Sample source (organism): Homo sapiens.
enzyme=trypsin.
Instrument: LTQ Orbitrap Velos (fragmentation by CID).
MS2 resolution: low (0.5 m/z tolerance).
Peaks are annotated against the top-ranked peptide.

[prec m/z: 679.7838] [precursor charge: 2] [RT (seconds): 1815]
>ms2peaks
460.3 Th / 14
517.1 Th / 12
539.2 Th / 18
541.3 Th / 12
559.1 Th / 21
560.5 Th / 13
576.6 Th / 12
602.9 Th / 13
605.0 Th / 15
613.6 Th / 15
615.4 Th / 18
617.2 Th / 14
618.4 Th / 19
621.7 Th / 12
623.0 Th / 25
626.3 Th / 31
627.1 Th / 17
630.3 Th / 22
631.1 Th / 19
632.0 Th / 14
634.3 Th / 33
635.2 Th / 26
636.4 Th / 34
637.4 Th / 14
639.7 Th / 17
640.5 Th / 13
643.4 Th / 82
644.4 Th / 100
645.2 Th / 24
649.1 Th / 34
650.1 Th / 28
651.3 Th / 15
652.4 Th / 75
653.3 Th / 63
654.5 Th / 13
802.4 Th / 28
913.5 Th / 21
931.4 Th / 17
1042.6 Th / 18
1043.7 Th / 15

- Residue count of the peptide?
  Length: 11 residues.

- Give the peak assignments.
  460.3	y4
802.4	y6
931.4	y7
636.4	y10(2+)
539.2	b5-H2O

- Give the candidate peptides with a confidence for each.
  SPNEEY(ph)VEVGR 95%

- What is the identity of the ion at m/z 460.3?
  m/z 460.3 = y4; the last 4 residues (EVGR), charge 1+.

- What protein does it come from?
  cAMP-dependent protein kinase type I-beta regulatory subunit (PRKAR1B, P31321), residues 307 to 317.

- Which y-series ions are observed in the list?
  y4, y6, y7 and y10.